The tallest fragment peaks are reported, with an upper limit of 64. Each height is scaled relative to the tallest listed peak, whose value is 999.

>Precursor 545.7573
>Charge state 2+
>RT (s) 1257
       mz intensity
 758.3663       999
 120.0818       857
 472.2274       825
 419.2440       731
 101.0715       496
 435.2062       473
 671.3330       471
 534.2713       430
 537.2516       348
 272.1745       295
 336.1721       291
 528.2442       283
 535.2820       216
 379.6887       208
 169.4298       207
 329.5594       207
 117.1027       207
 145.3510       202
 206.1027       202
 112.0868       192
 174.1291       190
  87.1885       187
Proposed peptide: FGQSHDFPR (confidence 99%)
Mods: none
Precursor error: +0.8 ppm
Matched intensity: 78%
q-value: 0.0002
Neutral mass: 1089.500 Da
Stretches of unproven order: G2-Q3, P8-R9
Ions assigned: y2 = 272.1745, y3 = 419.2440, y4 = 534.2713, y5 = 671.3330, y5²⁺ = 336.1721, y6 = 758.3663, y6²⁺ = 379.6887, y8²⁺ = 472.2274, y7-NH3²⁺ = 435.2062, precursor-NH3²⁺ = 537.2516, Imm-Q = 101.0715, Imm-R-NH3 = 112.0868, Imm-F = 120.0818

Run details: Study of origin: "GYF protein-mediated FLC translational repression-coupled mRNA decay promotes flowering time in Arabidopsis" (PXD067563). Sample: Arabidopsis thaliana. Sample details: material: seedlings; time: 1 week old; genotype: gyf-1 complemented with pGYF1-GYF1-GFP; treatment: GFP-Trap pull-down; extract: GFP-Trap immunoprecipitate, on-bead digest. Proteolysis was carried out with trypsin. Instrument and fragmentation method: Orbitrap Eclipse, HCD.